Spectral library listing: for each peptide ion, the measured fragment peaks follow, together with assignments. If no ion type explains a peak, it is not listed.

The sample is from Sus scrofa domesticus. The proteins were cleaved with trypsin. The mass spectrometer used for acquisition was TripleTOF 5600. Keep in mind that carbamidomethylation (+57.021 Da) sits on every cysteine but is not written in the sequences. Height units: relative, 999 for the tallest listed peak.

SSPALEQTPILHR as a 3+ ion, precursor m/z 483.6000
102.05 | 92 = imm. E
147.08 | 259 = a2
175.07 | 264 = b2
175.12 | 105 = y1
282.18 | 196 = internal PAL
312.18 | 235 = y2
318.20 | 241 = y5++
425.26 | 437 = y3
425.58 | 206 = y11+++
538.35 | 216 = y4
539.28 | 180 = internal PALEQ
635.40 | 999 = y5
637.87 | 196 = y11++
640.33 | 138 = internal PALEQT
736.45 | 186 = y6
864.50 | 108 = y7
1257.72 | 142 = y11-NH3
Probability: 0.99